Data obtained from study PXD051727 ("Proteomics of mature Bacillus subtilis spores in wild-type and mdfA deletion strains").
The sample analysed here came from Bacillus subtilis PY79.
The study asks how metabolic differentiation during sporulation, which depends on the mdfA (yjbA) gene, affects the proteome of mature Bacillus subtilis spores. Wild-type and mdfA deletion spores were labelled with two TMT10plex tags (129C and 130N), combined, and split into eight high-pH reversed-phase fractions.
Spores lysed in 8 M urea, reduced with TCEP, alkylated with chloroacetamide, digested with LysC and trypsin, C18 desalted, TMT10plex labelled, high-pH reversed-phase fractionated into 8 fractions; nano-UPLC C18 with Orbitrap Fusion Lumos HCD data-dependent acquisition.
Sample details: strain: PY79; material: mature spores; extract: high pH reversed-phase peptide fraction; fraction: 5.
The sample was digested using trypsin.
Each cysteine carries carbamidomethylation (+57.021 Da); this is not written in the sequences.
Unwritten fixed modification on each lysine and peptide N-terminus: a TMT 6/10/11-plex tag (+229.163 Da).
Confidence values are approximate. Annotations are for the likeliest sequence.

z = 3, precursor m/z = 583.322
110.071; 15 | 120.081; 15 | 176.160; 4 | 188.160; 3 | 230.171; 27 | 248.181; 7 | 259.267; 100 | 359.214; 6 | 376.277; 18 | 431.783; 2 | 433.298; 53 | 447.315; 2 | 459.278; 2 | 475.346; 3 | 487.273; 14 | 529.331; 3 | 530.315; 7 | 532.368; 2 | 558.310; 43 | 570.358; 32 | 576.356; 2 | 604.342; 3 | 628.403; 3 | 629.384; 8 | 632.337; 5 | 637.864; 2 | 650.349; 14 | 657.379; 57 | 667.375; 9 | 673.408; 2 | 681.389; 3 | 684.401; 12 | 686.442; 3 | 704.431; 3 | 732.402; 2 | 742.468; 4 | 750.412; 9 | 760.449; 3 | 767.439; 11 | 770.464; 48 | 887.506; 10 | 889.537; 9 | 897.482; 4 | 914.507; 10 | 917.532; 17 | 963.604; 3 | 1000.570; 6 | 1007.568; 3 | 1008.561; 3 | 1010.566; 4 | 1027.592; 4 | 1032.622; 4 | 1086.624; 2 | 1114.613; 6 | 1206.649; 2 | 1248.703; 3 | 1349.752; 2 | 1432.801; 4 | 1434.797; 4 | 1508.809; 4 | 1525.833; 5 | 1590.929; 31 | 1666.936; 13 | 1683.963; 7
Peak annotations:
| m/z | ion |
|---|---|
| 376.277 | y1 |
| 433.298 | y2 |
| 570.358 | y3 |
| 684.401 | y4 |
| 359.214 | b1 |
| 487.273 | b2 |
| 558.310 | b3 |
| 657.379 | b4 |
| 770.464 | b5 |
| 917.532 | b6 |
| 667.375 | y4-NH3 |
| 767.439 | y5-CH4SO |
| 914.507 | y6-CH4SO |
| 1027.592 | y7-CH4SO |
| 1000.570 | b7-CH4SO |
| 1114.613 | b8-CH4SO |
| 459.278 | a2 |
| 530.315 | a3 |
| 629.384 | a4 |
| 742.468 | a5 |
| 889.537 | a6 |
| 110.071 | imm. H |
| 120.081 | imm. F |
| 230.171 | tag ion |
Candidate sequences: {"EQAVLFM(ox)NHGK": "99%"}
Elemental formula: C72[13C]8H128N18[15N]2O21S
Monoisotopic mass: 1746.9493 Da
Bonds covered: 10 of 10
Protein: scyllo-inositol 2-dehydrogenase (NADP(+)) IolU (iolU, O05265)
Location: 78-88
Protein's organism: Bacillus subtilis
Order not fixed by the main ion series: none